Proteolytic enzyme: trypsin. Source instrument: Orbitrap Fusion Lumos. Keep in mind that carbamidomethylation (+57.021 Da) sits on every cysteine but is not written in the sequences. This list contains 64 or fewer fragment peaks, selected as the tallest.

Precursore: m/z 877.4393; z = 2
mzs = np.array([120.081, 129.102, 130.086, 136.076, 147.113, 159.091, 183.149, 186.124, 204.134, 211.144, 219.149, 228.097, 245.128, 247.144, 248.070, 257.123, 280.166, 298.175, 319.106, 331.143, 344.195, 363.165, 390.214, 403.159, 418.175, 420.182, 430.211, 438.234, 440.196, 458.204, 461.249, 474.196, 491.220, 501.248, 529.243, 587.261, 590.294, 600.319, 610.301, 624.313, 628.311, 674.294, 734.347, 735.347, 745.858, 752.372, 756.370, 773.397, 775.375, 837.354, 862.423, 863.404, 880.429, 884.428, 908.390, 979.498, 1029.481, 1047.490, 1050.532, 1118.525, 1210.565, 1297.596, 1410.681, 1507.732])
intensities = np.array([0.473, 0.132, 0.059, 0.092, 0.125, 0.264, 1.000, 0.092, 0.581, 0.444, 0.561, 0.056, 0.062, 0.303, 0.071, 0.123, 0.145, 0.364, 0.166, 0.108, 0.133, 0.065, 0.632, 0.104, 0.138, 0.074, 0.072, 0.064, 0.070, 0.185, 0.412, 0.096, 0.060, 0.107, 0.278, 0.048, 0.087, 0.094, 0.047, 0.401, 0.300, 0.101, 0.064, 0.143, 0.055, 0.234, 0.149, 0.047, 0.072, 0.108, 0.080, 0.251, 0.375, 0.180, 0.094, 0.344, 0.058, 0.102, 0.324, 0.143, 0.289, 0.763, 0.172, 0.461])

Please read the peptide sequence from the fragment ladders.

Precursor m/z 877.4393 at 2+ works out to 1752.864 Da neutral mass.

y series, C-terminal residue first, counted from water plus a proton (19.018):
y1 147.113: +128.095 = K
y2 204.134: +57.021 = G
y3 390.214: +186.080 = W
y4 461.249: +71.035 = A
y5 624.313: +163.064 = Y
y6 752.372: +128.059 = Q
y7 880.429: +128.057 = Q
y8 979.498: +99.069 = V
y9 1050.532: +71.034 = A
y10 1210.565: +160.033 = C(+57.02)
y11 1297.596: +87.031 = S
y12 1410.681: +113.085 = L/I
y13 1507.732: +97.051 = P
Between the last y ion and the whole peptide (MH+): 246.14 = possibly F + V

b series, read from the N-terminus, starting from a proton (1.007):
b2 247.144: +246.137 = possibly F + V
b3 344.195: +97.051 = P
b? 775.375: +431.180 = an unassigned stretch

So far the sequence reads [246.137]PLSCAVQQYAWGK, with masses in place of the unread parts. Mass does not tell L from I, so L stands for either.

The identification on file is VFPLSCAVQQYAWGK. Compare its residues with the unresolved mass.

Gap 246.137 -> VF (246.137)
Whole peptide: calculated 1752.866 Da, measured 1752.864.

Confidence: very strong, 99%
Matched peaks:
120.081	imm F
129.102	y1-H2O
130.086	y1-NH3
136.076	imm Y
147.113	y1
159.091	imm W
183.149	int(PL-CO)
186.124	y2-H2O
204.134	y2
211.144	int(PL)
219.149	a2
245.128	int(FP)
247.144	b2
248.070	int(SC)
257.123	int(QQ)
280.166	int(PLS-H2O)
298.175	int(PLS)
319.106	int(SCA)
331.143	int(CAV)
344.195	b3
363.165	int(QYA)
390.214	y3
418.175	int(SCAV)
458.204	int(PLSC)
461.249	y4
491.220	int(QQYA)
529.243	int(PLSCA)
624.313	y5
628.311	int(PLSCAV)
735.347	y6-NH3
745.858	y13-NH3²⁺
752.372	y6
775.375	b7
863.404	y7-NH3
880.429	y7
979.498	y8
1050.532	y9
1210.565	y10
1297.596	y11
1410.681	y12
1507.732	y13